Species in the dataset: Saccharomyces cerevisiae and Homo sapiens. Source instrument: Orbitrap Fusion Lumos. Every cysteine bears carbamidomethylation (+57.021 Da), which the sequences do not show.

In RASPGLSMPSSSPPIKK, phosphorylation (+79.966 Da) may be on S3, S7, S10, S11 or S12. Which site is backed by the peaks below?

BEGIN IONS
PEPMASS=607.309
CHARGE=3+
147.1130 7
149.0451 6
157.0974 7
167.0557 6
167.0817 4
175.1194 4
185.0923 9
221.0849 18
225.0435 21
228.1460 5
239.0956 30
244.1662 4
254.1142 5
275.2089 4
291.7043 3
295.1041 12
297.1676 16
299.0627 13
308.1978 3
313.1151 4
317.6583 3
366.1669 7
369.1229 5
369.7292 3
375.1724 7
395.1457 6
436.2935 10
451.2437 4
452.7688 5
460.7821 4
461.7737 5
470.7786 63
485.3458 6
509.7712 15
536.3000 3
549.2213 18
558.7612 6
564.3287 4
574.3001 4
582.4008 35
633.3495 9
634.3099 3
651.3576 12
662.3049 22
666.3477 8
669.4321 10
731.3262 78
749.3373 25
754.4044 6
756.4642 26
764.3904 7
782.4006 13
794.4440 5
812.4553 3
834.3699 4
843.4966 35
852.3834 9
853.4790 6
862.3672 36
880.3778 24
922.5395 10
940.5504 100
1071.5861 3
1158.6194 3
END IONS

S3 is the site: RAS[+79.9663]PGLSMPSSSPPIKK. For b3 at 395.1457, b5 at 549.2213 and b6 at 662.3049, S3 gives a match and placement on S7 gives none. When tested against y9++ at 470.7786, y8 at 843.4966 and y9 at 940.5504, the placement at S3 holds and the placement at S10 does not. Judged by y9++ at 470.7786, y8 at 843.4966 and y9 at 940.5504, the fit is to S3 and not to S11.

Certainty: confident, 99%
Peak labels: 147.1130 y1, 275.2089 y2, 485.3458 y4, 582.4008 y5, 291.7043 y5++, 669.4321 y6, 756.4642 y7, 843.4966 y8, 940.5504 y9, 470.7786 y9++, 1071.5861 y10, 536.3000 y10++, 1158.6194 y11, 228.1460 b2, 395.1457 b3, 549.2213 b5, 662.3049 b6, 749.3373 b7, 375.1724 b7++, 880.3778 b8, 369.7292 y7-H2O++, 922.5395 y9-H2O, 461.7737 y9-H2O++, 297.1676 b3-H3PO4, 451.2437 b5-H3PO4, 564.3287 b6-H3PO4, 651.3576 b7-H3PO4, 731.3262 b7-H2O, 366.1669 b7-H2O++, 782.4006 b8-H3PO4, 862.3672 b8-H2O, 634.3099 a6, 852.3834 a8, 157.0974 internal PS-CO, 167.0817 internal PS-H2O, 185.0923 internal PS, 308.1978 internal PPI, 436.2935 internal PPIK